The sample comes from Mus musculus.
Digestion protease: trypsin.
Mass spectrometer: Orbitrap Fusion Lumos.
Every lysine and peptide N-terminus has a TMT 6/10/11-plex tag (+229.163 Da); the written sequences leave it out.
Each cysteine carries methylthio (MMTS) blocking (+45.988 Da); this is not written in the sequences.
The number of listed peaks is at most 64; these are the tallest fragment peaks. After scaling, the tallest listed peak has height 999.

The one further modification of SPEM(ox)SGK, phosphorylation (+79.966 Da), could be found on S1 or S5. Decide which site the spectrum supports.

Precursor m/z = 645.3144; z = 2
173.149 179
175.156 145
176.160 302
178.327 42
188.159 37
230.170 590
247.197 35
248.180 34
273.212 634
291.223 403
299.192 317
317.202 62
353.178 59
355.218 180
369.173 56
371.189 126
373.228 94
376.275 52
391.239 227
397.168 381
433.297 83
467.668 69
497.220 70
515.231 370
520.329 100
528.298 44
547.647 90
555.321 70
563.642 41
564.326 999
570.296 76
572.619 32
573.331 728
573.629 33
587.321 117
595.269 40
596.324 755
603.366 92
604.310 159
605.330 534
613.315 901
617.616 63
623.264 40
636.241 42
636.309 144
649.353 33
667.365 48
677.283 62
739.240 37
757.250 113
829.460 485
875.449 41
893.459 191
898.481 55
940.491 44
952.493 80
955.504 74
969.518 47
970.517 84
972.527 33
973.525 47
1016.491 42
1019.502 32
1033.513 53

For b_1 at 397.168, y_3 at 520.329 and y_6 at 893.459, S1 gives a match and placement on S5 gives none. The modification lies on S1, hence S(ph)PEM(ox)SGK.

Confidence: firm, 99%
Labelled peaks: 613.315 parent-CH4SO++ | 596.324 parent-H3PO4++ | 230.170 cleaved tag | 829.460 y_6-CH4SO | 397.168 b_1 | 893.459 y_6 | 636.309 parent-H2O++ | 520.329 y_3 | 603.366 y_4-CH4SO | 433.297 y_2 | 369.173 a_1 | 376.275 y_1 | 667.365 y_4 | 875.449 y_6-H2O | 595.269 a_3 | 623.264 b_3 | 649.353 y_4-H2O